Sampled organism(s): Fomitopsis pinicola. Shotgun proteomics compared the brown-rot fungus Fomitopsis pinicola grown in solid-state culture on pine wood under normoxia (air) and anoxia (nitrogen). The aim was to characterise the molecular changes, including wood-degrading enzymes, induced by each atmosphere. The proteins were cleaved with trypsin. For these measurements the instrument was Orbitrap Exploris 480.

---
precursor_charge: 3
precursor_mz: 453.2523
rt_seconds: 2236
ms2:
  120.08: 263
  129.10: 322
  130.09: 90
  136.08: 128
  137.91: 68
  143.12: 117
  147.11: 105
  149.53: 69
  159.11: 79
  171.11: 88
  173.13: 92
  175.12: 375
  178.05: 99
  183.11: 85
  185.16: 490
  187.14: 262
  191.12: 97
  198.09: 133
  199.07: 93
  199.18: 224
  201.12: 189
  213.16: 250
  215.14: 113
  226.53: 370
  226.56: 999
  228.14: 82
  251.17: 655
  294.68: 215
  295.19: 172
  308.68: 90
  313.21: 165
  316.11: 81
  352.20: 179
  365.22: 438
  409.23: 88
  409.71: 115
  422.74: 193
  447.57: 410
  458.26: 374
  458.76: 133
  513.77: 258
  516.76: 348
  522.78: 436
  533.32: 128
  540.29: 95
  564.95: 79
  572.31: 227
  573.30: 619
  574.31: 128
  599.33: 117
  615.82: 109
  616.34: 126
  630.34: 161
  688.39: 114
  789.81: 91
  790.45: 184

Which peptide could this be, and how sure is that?
- VLLVDDDAVSRR: 99%

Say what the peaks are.
175.12 y1, 185.16 a2, 213.16 b2, 294.68 y5 2+, 352.20 y6 2+, 409.71 y7 2+, 447.57 prec-NH3 3+, 516.76 y9 2+, 573.30 y10 2+

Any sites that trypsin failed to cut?
The peptide has 1, after R11.

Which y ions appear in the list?
y1, y5, y6, y7, y9 and y10.

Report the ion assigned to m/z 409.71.
The signal at m/z 409.71 corresponds to y7 2+, namely the last 7 residues (DDAVSRR), charge 2+.

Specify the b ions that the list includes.
b2.